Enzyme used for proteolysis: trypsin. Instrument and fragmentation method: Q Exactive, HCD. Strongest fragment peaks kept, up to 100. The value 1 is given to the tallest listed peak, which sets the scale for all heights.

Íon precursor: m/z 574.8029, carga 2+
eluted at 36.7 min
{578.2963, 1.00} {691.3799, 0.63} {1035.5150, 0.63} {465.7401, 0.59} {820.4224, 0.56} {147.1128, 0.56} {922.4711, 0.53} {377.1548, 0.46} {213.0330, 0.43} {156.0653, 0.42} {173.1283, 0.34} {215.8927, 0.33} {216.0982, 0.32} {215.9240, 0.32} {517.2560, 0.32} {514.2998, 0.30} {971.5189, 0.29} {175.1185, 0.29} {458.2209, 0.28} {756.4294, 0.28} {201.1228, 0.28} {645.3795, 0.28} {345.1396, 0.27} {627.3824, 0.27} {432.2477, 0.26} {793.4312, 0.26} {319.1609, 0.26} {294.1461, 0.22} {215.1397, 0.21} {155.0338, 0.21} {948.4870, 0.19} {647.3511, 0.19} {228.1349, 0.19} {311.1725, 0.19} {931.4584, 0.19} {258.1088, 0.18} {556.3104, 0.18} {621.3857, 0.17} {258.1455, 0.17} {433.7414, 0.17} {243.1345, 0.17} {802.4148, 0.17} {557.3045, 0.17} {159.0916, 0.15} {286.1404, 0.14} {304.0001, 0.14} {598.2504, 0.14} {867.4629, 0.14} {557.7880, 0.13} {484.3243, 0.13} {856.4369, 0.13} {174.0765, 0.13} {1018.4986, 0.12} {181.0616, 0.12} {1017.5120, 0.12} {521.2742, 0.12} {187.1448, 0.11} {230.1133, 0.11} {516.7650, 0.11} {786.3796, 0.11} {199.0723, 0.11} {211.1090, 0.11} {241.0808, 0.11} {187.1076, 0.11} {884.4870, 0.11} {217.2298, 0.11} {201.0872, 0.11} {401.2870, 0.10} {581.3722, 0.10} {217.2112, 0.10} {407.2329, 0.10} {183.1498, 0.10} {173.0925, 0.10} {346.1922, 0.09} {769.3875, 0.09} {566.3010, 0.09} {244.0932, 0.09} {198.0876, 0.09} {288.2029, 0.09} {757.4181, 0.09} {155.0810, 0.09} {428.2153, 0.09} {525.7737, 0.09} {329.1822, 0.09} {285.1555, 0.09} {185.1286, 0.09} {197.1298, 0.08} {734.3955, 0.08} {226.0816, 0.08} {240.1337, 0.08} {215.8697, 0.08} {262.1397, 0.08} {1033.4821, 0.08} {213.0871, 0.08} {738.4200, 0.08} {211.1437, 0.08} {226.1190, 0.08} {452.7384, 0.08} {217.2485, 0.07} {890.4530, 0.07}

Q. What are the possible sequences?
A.
#1 ISQEIGNLM[Oxidation]K | 0.99

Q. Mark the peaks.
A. 147.1128: y1 | 173.1283: a2 | 201.1228: b2 | 285.1555: internal IGN | 294.1461: y2 | 311.1725: b3-H2O | 329.1822: b3 | 345.1396: internal SQE | 346.1922: y6++ | 407.2329: y3 | 428.2153: internal QEIG | 458.2209: b4 | 465.7401: y8-H2O++ | 514.2998: y5-CH4SO | 521.2742: y4 | 578.2963: y5 | 627.3824: y6-CH4SO | 691.3799: y6 | 756.4294: y7-CH4SO | 802.4148: y7-H2O | 820.4224: y7 | 884.4870: y8-CH4SO | 931.4584: y8-NH3 | 948.4870: y8 | 971.5189: y9-CH4SO | 1017.5120: y9-H2O | 1018.4986: y9-NH3 | 1035.5150: y9

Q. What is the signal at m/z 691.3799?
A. m/z 691.3799 is due to y6, that is, the last 6 residues (IGNLMK), charge 1+.

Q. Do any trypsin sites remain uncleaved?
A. Missed sites: 0.